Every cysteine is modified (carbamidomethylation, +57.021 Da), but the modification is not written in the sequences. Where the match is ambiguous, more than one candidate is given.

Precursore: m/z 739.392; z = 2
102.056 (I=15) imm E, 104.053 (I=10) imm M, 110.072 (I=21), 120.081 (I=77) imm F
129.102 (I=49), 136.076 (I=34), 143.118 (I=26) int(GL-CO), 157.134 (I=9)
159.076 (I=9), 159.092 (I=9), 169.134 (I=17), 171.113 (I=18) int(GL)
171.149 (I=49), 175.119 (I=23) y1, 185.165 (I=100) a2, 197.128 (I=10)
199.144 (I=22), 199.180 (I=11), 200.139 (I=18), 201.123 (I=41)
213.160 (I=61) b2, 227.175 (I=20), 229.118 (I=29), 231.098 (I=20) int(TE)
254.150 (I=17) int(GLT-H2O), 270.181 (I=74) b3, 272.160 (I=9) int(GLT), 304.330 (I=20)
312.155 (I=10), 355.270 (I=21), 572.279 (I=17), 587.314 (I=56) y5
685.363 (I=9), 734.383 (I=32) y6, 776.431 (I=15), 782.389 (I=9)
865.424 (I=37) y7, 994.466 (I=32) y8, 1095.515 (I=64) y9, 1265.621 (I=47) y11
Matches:
1) LVGLTEMFPESVR | 0.99
Cleavages seen: 8 of 12 | Neutral mass: 1476.769 Da | Order taken from the database: L1-V2, P9-V12

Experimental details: Digestion enzyme: trypsin. These spectra were measured on Q Exactive.